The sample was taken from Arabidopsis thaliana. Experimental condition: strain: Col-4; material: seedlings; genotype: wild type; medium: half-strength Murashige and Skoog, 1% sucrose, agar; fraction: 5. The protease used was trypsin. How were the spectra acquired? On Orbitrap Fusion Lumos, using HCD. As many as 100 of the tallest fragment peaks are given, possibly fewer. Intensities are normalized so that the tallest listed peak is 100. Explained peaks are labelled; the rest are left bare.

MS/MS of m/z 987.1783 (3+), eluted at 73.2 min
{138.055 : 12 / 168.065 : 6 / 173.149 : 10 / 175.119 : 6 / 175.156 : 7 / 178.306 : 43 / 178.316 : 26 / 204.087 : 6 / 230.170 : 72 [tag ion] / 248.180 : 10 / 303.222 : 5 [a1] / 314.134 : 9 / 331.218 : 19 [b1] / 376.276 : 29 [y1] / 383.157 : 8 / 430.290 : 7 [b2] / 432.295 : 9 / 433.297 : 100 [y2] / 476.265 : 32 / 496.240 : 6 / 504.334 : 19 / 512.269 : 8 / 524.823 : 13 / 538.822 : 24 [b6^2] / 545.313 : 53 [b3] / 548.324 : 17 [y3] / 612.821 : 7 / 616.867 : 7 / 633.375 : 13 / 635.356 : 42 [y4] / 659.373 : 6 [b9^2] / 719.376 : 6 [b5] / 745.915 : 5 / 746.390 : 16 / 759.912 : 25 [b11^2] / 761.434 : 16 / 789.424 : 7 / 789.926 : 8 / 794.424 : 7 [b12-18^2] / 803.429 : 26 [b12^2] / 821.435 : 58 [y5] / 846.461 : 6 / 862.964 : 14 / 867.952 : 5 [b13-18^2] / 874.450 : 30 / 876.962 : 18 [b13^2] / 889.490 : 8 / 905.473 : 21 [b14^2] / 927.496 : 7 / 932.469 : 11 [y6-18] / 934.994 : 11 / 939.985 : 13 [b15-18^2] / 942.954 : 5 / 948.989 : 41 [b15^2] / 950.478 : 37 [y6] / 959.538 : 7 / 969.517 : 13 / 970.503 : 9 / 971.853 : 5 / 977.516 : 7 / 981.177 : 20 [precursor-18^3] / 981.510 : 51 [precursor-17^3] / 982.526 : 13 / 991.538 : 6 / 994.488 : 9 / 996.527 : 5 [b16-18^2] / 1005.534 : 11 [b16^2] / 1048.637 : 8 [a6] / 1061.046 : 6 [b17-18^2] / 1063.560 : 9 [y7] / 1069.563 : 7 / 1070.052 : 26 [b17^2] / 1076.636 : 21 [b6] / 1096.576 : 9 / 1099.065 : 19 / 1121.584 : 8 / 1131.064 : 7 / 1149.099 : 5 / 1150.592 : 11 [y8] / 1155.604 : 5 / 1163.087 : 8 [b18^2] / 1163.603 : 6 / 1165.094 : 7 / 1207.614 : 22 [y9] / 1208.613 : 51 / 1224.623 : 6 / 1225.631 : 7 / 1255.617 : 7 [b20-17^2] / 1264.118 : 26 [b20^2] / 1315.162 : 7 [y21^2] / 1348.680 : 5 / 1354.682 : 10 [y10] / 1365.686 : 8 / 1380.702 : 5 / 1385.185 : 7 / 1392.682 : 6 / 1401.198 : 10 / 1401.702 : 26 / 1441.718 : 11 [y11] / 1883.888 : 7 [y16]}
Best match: (+229.16)-TVDSSK(+229.16)PSGSNSFGSIEWSDGK(+229.16) [confident, 99%]
Elemental formula: C120[13C]12H206N29[15N]3O44
Calculated mass: 2958.5179 Da
Precursor error: -1.6 ppm
Backbone bonds with an ion: 17 of 21
Measured neutral mass: 2958.513 Da
Peptide ends: one end was not made by the enzyme